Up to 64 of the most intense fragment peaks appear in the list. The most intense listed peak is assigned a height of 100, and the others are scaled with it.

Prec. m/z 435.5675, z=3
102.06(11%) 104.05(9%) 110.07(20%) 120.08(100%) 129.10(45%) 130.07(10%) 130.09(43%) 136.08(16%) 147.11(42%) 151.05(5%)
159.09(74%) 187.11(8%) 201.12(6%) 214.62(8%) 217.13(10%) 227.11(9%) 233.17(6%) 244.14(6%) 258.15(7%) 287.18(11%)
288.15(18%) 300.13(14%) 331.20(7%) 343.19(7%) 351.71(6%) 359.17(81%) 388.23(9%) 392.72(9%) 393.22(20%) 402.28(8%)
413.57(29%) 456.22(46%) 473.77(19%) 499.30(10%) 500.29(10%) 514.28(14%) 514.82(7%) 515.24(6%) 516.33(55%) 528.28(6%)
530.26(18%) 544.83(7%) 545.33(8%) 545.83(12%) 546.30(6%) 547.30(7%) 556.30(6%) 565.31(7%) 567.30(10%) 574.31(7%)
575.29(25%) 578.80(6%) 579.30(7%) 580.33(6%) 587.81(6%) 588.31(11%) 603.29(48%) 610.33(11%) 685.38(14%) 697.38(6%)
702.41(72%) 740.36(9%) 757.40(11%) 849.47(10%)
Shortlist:
#1 SRDPFWNRVK (confidence 99%)
Modified residues: none
Chemical formula: C59H89N19O15
Theoretical neutral mass: 1303.6786 Da
Precursor error: +1.6 ppm
Backbone bonds with an ion: 7 of 9
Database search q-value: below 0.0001
Protein's organism: Mus musculus
Measured neutral mass: 1303.681 Da
Residues whose order the peaks leave open: S1-R2, N7-R8
Annotated peaks: F immonium 120.08; y1-H2O 129.10; y1-NH3 130.09; y1 147.11; W immonium 159.09; b2-NH3 227.11; b2 244.14; y5-NH3++ 343.19; y5++ 351.71; b3 359.17; b4 456.22; y7++ 473.77; y4-NH3 499.30; y4 516.33; b8++ 530.26; internal WNRV 556.30; a5 575.29; b5 603.29; y5-NH3 685.38; y5 702.41; y6 849.47

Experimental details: The sample was taken from Mus musculus. The sample: strain: C57BL/10J; extract: SDS lysate, MED FASP LysC and trypsin digest. Digestion: trypsin. For these measurements the instrument was Q Exactive HF and fragmentation was done by HCD.